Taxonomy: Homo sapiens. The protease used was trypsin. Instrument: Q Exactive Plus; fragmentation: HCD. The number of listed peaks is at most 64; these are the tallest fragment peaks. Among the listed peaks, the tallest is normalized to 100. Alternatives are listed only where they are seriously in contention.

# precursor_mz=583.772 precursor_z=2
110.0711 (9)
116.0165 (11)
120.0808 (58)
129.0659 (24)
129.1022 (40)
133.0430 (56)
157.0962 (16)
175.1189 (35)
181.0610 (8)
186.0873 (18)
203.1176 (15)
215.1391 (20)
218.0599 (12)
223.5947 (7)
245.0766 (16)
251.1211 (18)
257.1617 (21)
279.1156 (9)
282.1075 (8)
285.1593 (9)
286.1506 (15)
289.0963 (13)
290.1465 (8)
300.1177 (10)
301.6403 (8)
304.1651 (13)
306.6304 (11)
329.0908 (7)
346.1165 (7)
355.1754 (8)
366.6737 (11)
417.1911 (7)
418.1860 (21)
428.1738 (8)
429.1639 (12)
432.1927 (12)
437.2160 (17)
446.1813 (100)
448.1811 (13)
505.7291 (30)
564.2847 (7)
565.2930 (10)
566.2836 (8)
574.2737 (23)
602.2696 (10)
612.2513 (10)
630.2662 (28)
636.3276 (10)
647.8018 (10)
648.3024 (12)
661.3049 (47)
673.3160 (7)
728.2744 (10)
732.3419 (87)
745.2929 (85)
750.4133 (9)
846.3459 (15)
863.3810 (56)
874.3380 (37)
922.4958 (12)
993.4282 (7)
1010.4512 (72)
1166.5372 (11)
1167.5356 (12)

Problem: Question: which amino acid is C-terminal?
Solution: Arginine (R).

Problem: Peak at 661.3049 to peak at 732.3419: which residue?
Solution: Subtraction gives 71.0370, which matches the residue mass of alanine (A) (71.0371).

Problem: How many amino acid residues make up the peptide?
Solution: 10 amino acid residues.

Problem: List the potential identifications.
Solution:
1) GVFMASHFDR (firm)

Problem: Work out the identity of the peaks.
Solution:
110.0711  immonium H
120.0808  immonium F
129.1022  a2
157.0962  b2
175.1189  y1
251.1211  int FM-CO
279.1156  int FM
290.1465  y2
304.1651  b3
366.6737  y6(2+)
417.1911  b4-H2O
432.1927  y7(2+)
437.2160  y3
505.7291  y8(2+)
574.2737  y4
661.3049  y5
732.3419  y6
863.3810  y7
993.4282  y8-NH3
1010.4512  y8
1166.5372  p
1167.5356  p iso1

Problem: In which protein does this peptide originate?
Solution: Ubiquitin-ribosomal protein eS31 fusion protein (RPS27A, P62979), residues 129 to 138.